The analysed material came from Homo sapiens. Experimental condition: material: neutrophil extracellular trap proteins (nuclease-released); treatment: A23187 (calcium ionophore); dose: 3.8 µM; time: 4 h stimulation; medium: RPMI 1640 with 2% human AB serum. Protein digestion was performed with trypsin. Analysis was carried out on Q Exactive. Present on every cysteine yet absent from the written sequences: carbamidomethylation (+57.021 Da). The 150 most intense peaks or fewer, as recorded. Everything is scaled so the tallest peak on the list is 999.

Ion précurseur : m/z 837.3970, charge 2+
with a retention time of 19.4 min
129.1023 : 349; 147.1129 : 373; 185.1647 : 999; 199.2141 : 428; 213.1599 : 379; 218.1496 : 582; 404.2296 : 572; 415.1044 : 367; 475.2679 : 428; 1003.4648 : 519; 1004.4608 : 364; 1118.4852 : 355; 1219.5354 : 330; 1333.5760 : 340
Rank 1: VLQNTDGNNNEAWAK
Conf.: 50%
Lower-ranked matches: VIQNTDGNNNEAWAK (50%)
Neutral mass: 1672.779 Da
Interpreted peaks (top candidate): a2 = 185.1647, y2 = 218.1496, y3 = 404.2296, y9 = 1003.4648, y4 = 475.2679, b2 = 213.1599, y1 = 147.1129, y9 iso1 = 1004.4608, y10 = 1118.4852, y1-18 = 129.1023, y12 = 1333.5760, y11 = 1219.5354